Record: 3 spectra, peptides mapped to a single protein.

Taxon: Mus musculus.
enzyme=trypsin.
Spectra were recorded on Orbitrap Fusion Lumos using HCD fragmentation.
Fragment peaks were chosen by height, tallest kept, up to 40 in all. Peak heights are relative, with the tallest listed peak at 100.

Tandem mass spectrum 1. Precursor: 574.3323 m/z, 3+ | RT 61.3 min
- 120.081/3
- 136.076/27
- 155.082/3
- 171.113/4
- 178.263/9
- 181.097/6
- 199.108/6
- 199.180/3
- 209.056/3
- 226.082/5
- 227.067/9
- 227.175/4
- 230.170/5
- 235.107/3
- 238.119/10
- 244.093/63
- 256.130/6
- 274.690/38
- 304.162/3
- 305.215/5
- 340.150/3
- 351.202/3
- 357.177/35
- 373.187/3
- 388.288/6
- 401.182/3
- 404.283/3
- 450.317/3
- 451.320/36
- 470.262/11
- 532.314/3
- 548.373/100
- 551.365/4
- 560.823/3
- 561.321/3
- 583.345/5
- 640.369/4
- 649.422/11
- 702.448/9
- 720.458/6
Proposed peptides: {"DQLLLGPTYATPK[+304.2071]": 0.99}
Peak identities:
y2: 548.373
b2: 244.093
y2(2+): 274.690
y1: 451.320
b3: 357.177
Y immonium: 136.076
b4: 470.262
y3: 649.422
internal GPT-H2O: 238.119
b2-NH3: 227.067
y4-H2O: 702.448
internal GPT: 256.130
y4: 720.458
internal PT: 199.108
internal PT-H2O: 181.097
b2-H2O: 226.082
b5: 583.345
whole tag: 305.215
internal LG: 171.113
b6: 640.369
internal LL: 227.175
y8-H2O(2+)+i: 561.321
y8-H2O(2+): 560.823
internal GP: 155.082
internal LL-CO: 199.180
y7-H2O(2+): 532.314
internal YA: 235.107
b3-NH3: 340.150

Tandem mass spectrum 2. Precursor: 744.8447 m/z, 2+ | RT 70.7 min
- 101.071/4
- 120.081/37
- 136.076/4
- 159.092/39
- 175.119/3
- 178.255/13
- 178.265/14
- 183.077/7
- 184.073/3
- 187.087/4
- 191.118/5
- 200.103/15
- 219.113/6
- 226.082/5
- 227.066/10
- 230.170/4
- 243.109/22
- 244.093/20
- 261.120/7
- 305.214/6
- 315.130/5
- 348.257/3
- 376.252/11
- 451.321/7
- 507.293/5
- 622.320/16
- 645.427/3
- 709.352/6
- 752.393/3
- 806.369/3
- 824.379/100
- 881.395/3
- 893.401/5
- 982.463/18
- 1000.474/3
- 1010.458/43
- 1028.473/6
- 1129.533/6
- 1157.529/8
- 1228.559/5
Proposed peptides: {"[+304.2071]-AMDSDWFAQN": 0.99}
Peak identities:
b5: 824.379
b6: 1010.458
W immonium: 159.092
F immonium: 120.081
y2-H2O: 243.109
y2-NH3: 244.093
a6: 982.463
b3: 622.320
internal AQ: 200.103
b1: 376.252
b7: 1157.529
y2: 261.120
b4: 709.352
internal FA: 219.113
a7: 1129.533
whole tag: 305.214
internal FA-CO: 191.118
y3-NH3: 315.130
b2: 507.293
b8: 1228.559
Q immonium: 101.071
b5-H2O: 806.369
a1: 348.257

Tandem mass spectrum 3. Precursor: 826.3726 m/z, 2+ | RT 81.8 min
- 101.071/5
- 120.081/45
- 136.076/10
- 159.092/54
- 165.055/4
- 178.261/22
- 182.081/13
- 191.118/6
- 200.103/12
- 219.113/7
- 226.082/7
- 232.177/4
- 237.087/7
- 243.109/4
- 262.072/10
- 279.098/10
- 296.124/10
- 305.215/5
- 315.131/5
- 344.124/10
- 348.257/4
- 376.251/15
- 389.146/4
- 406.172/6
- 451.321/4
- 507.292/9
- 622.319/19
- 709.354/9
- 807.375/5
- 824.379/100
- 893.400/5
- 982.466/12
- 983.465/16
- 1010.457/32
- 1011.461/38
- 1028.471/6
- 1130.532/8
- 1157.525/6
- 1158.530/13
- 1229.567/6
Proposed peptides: {"[+304.2071]-AMDSDWFAQNY": 0.99}
Peak identities:
b5: 824.379
W immonium: 159.092
F immonium: 120.081
b6+i: 1011.461
b6: 1010.457
b3: 622.319
b1: 376.251
y1: 182.081
a6: 982.466
internal AQ: 200.103
y2: 296.124
Y immonium: 136.076
y2-NH3: 279.098
b2: 507.292
b4: 709.354
internal FA: 219.113
b7: 1157.525
y3-H2O: 406.172
internal FA-CO: 191.118
Q immonium: 101.071
whole tag: 305.215
internal SDW: 389.146
internal QN: 243.109
a1: 348.257

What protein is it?
Trifunctional enzyme subunit beta, mitochondrial (Hadhb, Q99JY0).

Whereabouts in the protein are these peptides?
DQLLLGPTYATPK (350-362), AMDSDWFAQN (393-402), AMDSDWFAQNY (393-403).

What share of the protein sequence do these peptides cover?
A total of 24 of 475 residues (5%).